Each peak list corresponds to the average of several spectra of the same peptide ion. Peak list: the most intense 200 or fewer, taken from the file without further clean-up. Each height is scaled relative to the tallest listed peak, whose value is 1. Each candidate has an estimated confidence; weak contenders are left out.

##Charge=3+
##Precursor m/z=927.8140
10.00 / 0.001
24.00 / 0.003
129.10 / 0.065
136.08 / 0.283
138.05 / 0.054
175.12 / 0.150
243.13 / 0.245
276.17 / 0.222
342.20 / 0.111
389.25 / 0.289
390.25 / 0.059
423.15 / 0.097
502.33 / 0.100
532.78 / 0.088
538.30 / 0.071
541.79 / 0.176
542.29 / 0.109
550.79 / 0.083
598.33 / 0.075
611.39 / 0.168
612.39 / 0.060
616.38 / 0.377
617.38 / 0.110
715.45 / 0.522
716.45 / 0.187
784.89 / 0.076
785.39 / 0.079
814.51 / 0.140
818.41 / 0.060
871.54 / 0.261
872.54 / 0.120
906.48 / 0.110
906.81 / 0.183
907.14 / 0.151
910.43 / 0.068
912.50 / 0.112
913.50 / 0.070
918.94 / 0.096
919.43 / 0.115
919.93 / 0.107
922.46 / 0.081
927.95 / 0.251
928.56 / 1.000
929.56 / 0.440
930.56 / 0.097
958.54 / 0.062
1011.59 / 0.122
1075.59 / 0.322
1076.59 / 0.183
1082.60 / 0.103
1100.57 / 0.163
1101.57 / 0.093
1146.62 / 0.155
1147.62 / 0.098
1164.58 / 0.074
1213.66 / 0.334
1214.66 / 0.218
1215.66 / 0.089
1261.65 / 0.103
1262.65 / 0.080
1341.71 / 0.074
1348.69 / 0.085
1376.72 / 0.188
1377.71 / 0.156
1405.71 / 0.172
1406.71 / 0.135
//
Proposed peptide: IEVIRGPM(+15.99)STLYGSDAM(+15.99)GGVVNIITR
Confidence: very strong
Elemental formula: C119H201N33O39S2 | Backbone bonds with an ion: 19 of 25
What each peak is: immonium Y 136.08; y(1) 175.12; b(2) 243.13; y(2) 276.17; b(3) 342.20; y(3) 389.25; y(3) M+1 390.25; int YGSD 423.15; y(4) 502.33; y(10)^2 538.30; b(10)-18^2 541.79; b(10)-18^2 M+1 542.29; b(10)^2 550.79; b(11)-18^2 598.33; b(5) 611.39; b(5) M+1 612.39; y(5) 616.38; y(5) M+1 617.38; y(6) 715.45; y(6) M+1 716.45; y(15)^2 784.89; y(15)^2 M+1 785.39; y(7) 814.51; b(15)^2 818.41; y(8) 871.54; y(8) M+1 872.54; parent-64^3 906.48; parent-64^3 M+1 906.81; parent-64^3 M+2 907.14; b(8) 912.50; b(8) M+1 913.50; y(10)-64 1011.59; y(10) 1075.59; y(10) M+1 1076.59; b(10) 1100.57; b(10) M+1 1101.57; b(11) 1213.66; b(11) M+1 1214.66; b(11) M+2 1215.66; y(12) 1261.65; y(12) M+1 1262.65; y(14)-64 1341.71; y(13) 1348.69; b(12) 1376.72; b(12) M+1 1377.71; y(14) 1405.71; y(14) M+1 1406.71

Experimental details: Source species: Escherichia coli. The technique used to fragment the peptides was HCD.